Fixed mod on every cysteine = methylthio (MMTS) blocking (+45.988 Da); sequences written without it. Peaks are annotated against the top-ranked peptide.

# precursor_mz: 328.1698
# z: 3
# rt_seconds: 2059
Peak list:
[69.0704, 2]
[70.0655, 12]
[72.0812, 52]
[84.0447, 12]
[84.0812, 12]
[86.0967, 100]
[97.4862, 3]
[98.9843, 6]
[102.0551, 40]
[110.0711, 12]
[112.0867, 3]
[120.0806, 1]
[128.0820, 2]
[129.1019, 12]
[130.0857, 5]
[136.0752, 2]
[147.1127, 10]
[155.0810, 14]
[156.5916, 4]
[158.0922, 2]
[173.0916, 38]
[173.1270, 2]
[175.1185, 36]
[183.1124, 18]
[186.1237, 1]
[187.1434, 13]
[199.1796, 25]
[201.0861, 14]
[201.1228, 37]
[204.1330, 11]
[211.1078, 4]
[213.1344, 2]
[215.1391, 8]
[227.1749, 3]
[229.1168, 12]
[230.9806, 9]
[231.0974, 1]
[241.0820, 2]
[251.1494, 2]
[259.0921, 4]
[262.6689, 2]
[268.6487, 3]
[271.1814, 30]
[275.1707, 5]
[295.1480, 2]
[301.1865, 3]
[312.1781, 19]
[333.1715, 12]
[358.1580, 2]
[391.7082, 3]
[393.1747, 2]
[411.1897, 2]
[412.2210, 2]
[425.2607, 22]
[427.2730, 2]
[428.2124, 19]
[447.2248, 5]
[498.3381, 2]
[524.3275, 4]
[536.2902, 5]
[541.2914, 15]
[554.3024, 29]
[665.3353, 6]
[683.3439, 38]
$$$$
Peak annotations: V immonium = 72.0812; E-H2O immonium = 84.0447; L/I immonium = 86.0967; E immonium = 102.0551; H immonium = 110.0711; R-NH3 immonium = 112.0867; y2(2+) = 156.5916; y1-NH3 = 158.0922; a2 = 173.0916; y1 = 175.1185; b2 = 201.0861; internal EV-CO = 201.1228; internal EV-H2O = 211.1078; y3(2+) = 213.1344; internal EV = 229.1168; internal EE-CO = 231.0974; internal EE-H2O = 241.0820; internal LH = 251.1494; internal EE = 259.0921; y4-H2O(2+) = 268.6487; y2-NH3 = 295.1480; y2 = 312.1781; y5-H2O(2+) = 333.1715; internal EVE = 358.1580; y6(2+) = 391.7082; b4-H2O = 411.1897; y3 = 425.2607; y7-H2O(2+) = 447.2248; y4-H2O = 536.2902; y4 = 554.3024; y5-H2O = 665.3353; y5 = 683.3439
Match: AEVEELHR
Confidence: 99%
PTMs: none; Formula: C41H67N13O15; Intensity explained: 67%; Cleavages seen: 6 of 7; Taxon: Saccharomyces cerevisiae; Order not shown by the fragments: A1-E2

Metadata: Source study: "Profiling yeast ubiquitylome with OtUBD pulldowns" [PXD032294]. The sample derives from Saccharomyces cerevisiae. Sample conditions: material: whole cell lysate, affinity pulldown eluate; medium: YPD; time: mid-exponential phase. Proteins were subjected to digestion with trypsin. Instrument of acquisition: Q Exactive.